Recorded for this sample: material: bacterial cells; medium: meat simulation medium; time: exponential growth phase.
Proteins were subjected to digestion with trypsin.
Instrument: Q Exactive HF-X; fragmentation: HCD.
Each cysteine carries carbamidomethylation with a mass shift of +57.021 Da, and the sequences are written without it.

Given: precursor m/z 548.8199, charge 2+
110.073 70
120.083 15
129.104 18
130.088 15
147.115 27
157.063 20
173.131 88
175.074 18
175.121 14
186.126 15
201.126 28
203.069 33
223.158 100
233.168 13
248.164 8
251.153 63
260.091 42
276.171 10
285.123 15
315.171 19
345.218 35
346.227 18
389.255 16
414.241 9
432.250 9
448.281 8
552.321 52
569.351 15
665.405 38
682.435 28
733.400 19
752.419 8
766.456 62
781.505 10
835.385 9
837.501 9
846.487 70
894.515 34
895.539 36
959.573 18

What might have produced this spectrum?
  HIIGLMSPTK, 0.99

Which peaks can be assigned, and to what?
- y1, 147.115
- y2, 248.164
- y3, 345.218
- y4, 432.250
- y7, 733.400
- y8, 846.487
- y9, 959.573
- b2, 251.153
- b7, 752.419
- y1-H2O, 129.104
- y1-NH3, 130.088
- y4-H2O, 414.241
- b3-H2O, 346.227
- a2, 223.158
- immonium H, 110.073
Probable second peptide in the scan: SDGATLYITR, charge 2, m/z 548.80; its peaks: y1 175.121, b2 203.069, b3 260.091, y2 276.171, y3 389.255, y4 552.321, y5 665.405, y6 766.456, y8 894.515